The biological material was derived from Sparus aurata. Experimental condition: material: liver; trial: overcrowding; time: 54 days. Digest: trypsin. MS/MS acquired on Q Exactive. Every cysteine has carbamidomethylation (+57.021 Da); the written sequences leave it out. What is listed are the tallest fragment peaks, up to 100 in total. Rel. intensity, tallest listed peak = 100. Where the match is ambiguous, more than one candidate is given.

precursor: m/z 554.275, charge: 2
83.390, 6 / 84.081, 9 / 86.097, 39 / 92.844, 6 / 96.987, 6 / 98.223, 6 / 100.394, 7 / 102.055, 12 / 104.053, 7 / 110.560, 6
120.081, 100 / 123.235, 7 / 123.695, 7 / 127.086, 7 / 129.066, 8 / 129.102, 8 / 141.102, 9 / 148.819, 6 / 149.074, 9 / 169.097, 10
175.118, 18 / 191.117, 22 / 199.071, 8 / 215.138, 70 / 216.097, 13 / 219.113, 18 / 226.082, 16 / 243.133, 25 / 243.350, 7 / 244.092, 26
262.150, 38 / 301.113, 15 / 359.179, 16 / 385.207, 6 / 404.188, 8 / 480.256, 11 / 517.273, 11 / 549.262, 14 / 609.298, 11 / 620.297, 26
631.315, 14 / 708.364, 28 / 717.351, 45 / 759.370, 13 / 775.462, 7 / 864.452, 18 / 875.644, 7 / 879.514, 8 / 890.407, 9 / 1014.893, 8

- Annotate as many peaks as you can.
  175.118: y1, 262.150: y2, 480.256: y4, 609.298: y5, 708.364: y6, 864.452: y8, 244.092: b2, 301.113: b3, 226.082: b2-H2O, 216.097: a2, 385.207: int(EGVV), 102.055: imm E, 120.081: imm F

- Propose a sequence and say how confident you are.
  1. NEGVVEFASR (confidence 0.99)
Apparently also in the isolation window: FAMQNLNDR/2 at m/z 554.76, with 219.113: b2, 404.188: y3, 517.273: y4, 631.315: y5, 759.370: y6, 890.407: y7